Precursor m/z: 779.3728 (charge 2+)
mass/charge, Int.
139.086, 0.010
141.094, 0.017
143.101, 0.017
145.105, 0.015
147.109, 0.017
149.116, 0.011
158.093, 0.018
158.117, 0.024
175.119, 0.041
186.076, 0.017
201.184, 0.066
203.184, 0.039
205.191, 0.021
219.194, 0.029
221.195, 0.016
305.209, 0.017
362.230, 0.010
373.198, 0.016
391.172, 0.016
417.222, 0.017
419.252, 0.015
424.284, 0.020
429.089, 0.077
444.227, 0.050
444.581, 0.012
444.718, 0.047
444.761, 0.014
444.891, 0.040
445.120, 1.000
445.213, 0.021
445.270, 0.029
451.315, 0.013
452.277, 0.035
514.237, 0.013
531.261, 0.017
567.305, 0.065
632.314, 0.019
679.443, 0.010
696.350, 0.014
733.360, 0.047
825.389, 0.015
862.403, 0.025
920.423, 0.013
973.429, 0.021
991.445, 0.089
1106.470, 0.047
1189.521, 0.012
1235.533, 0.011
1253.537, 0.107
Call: (itraq8)-FDEETTNGQGR
Match confidence: almost certain
Modified residues: an iTRAQ 8-plex tag on the N-terminus; Calculated mass: 1556.7374 Da; Precursor error: -4.1 ppm; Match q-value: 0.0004; Source protein: Tropomodulin-2 (Tmod2, P70566); Order taken from the database: G8-G10
Fragment annotation: 158.093 y1-NH3 | 175.119 y1 | 305.209 intact tag | 417.222 y4 | 424.284 a1 | 452.277 b1 | 514.237 y5-NH3 | 531.261 y5 | 567.305 b2 | 632.314 y6 | 696.350 b3 | 733.360 y7 | 825.389 b4 | 862.403 y8 | 973.429 y9-H2O | 991.445 y9 | 1106.470 y10

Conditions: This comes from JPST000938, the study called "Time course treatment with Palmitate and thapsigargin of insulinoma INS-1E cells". The sample is from Rattus rattus. Digest: trypsin. Setup: LTQ Orbitrap Velos, HCD.